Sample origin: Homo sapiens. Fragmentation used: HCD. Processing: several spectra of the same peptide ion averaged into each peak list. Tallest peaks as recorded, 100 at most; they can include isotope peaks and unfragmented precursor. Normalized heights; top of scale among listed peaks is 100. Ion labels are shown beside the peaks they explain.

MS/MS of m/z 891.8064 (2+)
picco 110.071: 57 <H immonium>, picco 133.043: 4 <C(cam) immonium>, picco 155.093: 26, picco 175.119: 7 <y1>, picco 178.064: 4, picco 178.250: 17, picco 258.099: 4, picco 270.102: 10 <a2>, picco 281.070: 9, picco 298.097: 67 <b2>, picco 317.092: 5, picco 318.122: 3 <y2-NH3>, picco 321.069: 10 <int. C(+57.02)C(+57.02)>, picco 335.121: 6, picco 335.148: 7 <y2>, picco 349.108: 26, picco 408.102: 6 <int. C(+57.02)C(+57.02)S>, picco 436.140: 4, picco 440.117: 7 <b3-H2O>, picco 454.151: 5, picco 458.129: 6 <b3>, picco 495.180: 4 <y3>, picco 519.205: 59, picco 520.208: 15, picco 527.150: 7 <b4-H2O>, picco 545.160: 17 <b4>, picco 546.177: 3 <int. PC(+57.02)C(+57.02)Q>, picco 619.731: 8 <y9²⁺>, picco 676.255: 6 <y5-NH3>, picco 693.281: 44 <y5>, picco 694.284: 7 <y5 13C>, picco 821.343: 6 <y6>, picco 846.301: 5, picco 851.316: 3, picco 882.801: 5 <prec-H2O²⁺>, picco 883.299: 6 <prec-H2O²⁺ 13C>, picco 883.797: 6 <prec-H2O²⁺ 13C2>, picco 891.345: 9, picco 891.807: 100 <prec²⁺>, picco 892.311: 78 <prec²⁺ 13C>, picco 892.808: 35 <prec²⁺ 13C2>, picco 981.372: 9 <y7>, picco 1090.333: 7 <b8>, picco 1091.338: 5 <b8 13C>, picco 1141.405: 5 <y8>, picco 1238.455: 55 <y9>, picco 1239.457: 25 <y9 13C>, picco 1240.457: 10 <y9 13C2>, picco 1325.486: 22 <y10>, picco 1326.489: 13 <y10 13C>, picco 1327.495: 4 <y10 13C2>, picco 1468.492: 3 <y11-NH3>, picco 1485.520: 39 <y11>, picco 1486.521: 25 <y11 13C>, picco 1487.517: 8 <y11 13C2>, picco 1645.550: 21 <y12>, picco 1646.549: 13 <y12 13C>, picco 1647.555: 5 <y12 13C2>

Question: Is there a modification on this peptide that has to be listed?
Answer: Yes, record carbamidomethylation on C2, carbamidomethylation on C3, carbamidomethylation on C6, carbamidomethylation on C7, carbamidomethylation on C11 and carbamidomethylation on C12.

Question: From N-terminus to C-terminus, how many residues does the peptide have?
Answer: Length: 13 residues.

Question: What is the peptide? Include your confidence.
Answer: HC(+57.02)C(+57.02)SPC(+57.02)C(+57.02)QPTC(+57.02)C(+57.02)R
Est. probability: 99%
Lower-ranked matches: none

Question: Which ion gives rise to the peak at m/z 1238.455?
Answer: The peak at m/z 1238.455 comes from y9, that is, the last 9 residues (PCCQPTCCR), charge 1+.

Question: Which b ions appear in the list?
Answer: b2, b3, b4 and b8.

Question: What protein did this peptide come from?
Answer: Keratin-associated protein 9-3 (KRTAP9-3, Q9BYQ3), residues 3 to 15; the same sequence is also encoded elsewhere (other genes: 6).